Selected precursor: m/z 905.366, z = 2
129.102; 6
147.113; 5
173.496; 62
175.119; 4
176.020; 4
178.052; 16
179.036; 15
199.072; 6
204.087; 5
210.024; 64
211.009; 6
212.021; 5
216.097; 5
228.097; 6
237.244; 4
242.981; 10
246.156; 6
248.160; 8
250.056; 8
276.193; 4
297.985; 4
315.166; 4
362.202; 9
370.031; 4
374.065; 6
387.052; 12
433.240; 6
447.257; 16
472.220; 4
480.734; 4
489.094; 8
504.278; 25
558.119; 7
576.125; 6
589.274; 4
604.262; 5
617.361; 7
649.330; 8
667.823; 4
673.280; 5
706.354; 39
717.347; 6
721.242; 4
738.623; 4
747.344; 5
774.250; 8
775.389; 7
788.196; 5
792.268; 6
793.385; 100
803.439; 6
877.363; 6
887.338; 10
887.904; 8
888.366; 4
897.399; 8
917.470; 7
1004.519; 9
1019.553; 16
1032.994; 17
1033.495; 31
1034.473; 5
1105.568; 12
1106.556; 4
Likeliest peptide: C[+39.9949]DDDSETSNWIAANTK
Chance of being right: 70%
Also possible: none in contention
Measured neutral mass: 1808.717 Da
Peak identities:
y1-H2O+	129.10
y1+	147.11
y2+	248.16
y3+	362.20
b3+	374.07
y4+	433.24
b4+	489.09
y5+	504.28
b5-H2O+	558.12
b5+	576.13
y6+	617.36
b7-H2O+	788.20
y7+	803.44
y9+	1004.52
y10+	1105.57

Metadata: The sample under study is from Mus musculus. The digesting enzyme was trypsin. The peptide ions were fragmented by HCD; the mass spectrometer was Orbitrap Fusion Lumos.